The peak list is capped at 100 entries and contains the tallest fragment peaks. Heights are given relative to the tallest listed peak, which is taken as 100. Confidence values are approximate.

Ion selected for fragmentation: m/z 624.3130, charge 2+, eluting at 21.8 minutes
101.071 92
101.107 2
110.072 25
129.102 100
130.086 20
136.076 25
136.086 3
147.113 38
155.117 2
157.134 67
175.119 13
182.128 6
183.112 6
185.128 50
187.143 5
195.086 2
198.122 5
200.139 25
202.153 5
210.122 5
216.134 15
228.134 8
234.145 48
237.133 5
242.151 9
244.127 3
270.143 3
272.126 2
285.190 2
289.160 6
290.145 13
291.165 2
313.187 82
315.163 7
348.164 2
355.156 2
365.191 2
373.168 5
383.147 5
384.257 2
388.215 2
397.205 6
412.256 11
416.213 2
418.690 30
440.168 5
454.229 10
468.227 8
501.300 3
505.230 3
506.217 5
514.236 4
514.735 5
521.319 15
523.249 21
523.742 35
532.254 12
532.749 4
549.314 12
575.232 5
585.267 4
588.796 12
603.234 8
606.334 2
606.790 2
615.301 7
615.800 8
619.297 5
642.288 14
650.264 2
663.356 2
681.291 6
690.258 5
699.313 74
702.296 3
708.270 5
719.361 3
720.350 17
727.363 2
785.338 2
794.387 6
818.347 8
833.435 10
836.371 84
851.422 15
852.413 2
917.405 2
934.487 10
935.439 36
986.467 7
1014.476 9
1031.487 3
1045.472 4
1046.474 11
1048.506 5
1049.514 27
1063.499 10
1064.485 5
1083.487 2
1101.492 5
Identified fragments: y1 at 147.113, y2 at 234.145, y3 at 397.205, y4 at 454.229, y5 at 585.267, y6 at 642.288, y7 at 699.313, y8 at 836.371, y8^2+ at 418.690, y9 at 935.439, y9^2+ at 468.227, y10 at 1063.499, y10^2+ at 532.254, y11^2+ at 588.796, b2 at 185.128, b3 at 313.187, b4 at 412.256, b5 at 549.314, b6 at 606.334, b7 at 663.356, b9 at 851.422, b10 at 1014.476, y1-H2O at 129.102, y1-NH3 at 130.086, y2-H2O at 216.134, y10-NH3 at 1046.474, y10-H2O^2+ at 523.249, y10-NH3^2+ at 523.742, a2 at 157.134, a3 at 285.190, a4 at 384.257, a5 at 521.319, p-NH3^2+ at 615.800, int HG at 195.086, int QV-CO at 200.139, int QV at 228.134, int VH at 237.133, int LQ at 242.151, int QVH at 365.191, int HGGM at 383.147, immonium Q at 101.071, immonium K at 101.107, immonium H at 110.072, immonium Y at 136.076
Putative peptide: ALQVHGGMGYSK
Estimated confidence: secure, 99%
Mods: none
Elemental formula: C54H86N16O16S
Precursor error: -1.1 ppm
Bonds covered: 11 of 11
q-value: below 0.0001
Source protein: Cyclohexane-1-carbonyl-CoA dehydrogenase (MXAN_3797, Q1D5U4)
Location: 334-345
Species: Myxococcus xanthus

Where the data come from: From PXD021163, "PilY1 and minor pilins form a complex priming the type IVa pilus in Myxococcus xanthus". The sample originates from Myxococcus xanthus DK 1622. Conditions of this sample: strain: DK1622 derivative. Digestion was done with trypsin. The measurements were made on Q Exactive.